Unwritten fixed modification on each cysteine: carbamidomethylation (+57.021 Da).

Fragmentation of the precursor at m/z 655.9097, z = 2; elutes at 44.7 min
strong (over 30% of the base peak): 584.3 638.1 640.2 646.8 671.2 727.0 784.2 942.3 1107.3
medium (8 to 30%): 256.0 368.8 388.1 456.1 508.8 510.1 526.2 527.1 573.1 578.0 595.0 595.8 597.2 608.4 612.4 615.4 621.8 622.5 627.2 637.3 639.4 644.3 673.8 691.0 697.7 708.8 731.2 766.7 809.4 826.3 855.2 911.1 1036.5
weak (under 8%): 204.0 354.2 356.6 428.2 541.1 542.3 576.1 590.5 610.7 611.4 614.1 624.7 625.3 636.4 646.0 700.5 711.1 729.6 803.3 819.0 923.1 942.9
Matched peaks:
y2 204.0
y4 388.1
y6 584.3
y7 671.2
y8 784.2
y9 855.2
y10 942.3
b3 256.0
b5 456.1
b6 527.1
b7 640.2
b8 727.0
b10 923.1
b11 1036.5
b12 1107.3
precursor-H2O²⁺ 646.8
Peptide: AALLSALSPVLAGK [secure]
Chemical formula: C60H107N15O17; Calculated mass: 1309.7969 Da; Backbone bonds with an ion: 9 of 13; Protein match: YD repeat protein (Amuc_0036, B2UL94); Species: Akkermansia muciniphila; Precursor neutral mass: 1309.805 Da

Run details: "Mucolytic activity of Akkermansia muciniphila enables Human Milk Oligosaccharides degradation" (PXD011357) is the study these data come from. Species: Akkermansia muciniphila ATCC BAA-835. The study asks whether Akkermansia muciniphila can grow on human milk and degrade human milk oligosaccharides using its mucin-degrading enzymes. Label-free proteomics compared cells grown in basal medium with purified mucin (15 h) against cells grown with 10% human milk (48 h), with 4 biological replicates each and each gel lane cut into three slices. Digest: trypsin. Recorded with CID fragmentation (instrument: LTQ Orbitrap). Fragment tolerance: 0.5 m/z.